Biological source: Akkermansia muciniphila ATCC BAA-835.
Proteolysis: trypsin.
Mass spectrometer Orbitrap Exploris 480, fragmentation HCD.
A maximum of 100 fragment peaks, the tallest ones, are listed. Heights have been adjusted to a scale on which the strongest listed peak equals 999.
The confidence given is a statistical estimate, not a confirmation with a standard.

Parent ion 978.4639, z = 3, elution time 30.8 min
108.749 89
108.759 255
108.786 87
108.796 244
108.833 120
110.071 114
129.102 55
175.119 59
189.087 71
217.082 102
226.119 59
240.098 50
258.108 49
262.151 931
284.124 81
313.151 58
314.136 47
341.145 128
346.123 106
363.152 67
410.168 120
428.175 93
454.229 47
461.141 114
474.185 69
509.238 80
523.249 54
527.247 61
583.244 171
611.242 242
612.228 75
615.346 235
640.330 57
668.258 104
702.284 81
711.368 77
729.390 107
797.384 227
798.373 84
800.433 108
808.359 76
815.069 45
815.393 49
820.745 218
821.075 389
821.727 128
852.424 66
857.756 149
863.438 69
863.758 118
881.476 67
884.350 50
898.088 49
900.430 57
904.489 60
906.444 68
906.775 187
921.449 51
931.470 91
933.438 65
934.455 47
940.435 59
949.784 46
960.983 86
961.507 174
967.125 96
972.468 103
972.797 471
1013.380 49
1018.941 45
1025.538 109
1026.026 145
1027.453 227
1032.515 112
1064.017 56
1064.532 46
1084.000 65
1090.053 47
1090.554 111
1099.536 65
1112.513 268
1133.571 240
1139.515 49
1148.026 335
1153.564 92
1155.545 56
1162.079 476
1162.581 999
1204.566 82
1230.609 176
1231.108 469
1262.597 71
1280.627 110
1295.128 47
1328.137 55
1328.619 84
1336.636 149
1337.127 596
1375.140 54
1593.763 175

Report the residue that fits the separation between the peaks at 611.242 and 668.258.
Observed 57.016, residue mass 57.021, matched to glycine (G).

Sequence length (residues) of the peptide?
The peptide is 27 residues long.

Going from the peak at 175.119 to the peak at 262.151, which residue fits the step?
The residue matching the gap of 87.032 is serine (S), residue mass 87.032.

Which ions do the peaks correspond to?
y_1 +R 175.119
y_2 +S 262.151
y_8 808.359
y_9 +L 921.449
y_19^2 1025.538
y_20^2 +E 1090.053
y_21^2 +S 1133.571
y_22^2 +G 1162.079
y_23^2 +H 1230.609
y_25^3 +EQ 906.444
b_2 +SE 217.082
b_3 +E 346.123
b_4 +Q 474.185
b_5 +H 611.242
b_6 +G 668.258
b_8 +SE 884.350
b_9 +E 1013.380
b_17^2 933.438
b_25^2 1336.636
y_22-17^2 1153.564
b_12-18^2 612.228
a_2 189.087
a_5 583.244
p-18^3 972.468
p-17^3 972.797
immonium H 110.071
y_25^3 iso1 906.775
y_20^2 iso1 1090.554
y_22^2 iso1 1162.581
y_23^2 iso1 1231.108

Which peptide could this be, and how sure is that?
SEEQHGSEENGGIRINKFLASCGIDSR (0.99)